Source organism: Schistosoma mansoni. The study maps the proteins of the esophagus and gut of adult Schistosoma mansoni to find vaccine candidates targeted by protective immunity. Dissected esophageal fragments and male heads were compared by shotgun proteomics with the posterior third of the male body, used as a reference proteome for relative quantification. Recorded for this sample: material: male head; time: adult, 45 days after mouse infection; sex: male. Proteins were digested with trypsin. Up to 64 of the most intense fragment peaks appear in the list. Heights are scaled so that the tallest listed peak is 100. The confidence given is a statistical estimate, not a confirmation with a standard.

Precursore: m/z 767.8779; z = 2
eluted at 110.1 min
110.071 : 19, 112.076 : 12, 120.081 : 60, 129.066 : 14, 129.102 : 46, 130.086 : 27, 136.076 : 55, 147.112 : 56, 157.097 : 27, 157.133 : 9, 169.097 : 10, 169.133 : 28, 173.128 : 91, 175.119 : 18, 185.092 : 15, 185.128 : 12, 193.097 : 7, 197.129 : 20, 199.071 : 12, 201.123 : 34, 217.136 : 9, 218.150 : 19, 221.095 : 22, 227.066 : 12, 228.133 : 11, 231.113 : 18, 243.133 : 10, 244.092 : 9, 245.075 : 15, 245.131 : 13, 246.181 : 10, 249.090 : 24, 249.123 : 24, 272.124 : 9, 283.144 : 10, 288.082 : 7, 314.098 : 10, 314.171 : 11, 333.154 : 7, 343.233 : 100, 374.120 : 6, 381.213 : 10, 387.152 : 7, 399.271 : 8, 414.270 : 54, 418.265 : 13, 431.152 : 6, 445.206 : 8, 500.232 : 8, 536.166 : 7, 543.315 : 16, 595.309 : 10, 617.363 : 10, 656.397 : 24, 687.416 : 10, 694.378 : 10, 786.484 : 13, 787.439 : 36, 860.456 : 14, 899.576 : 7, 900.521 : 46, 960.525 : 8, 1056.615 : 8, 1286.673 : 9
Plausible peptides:
#1 M[Oxidation]TDDGVLMLEAPVK | 99%
Chemical formula: C65H111N15O23S2
Mass error: -0.4 ppm
Matched intensity: 42%
Bond coverage: 11 of 13
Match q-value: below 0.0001
Stretches of unproven order: M1-T2
Marked peaks:
129.10	y1-H2O
130.09	y1-NH3
147.11	y1
185.09	b2-CH4SO
221.10	a2
246.18	y2
249.09	b2
272.12	internal-DGV
288.08	internal-DDG
314.17	internal-LEA
343.23	y3
387.15	internal-DDGV
414.27	y4
536.17	b5
543.32	y5
656.40	y6
787.44	y7
900.52	y8
1056.62	y10
1286.67	y12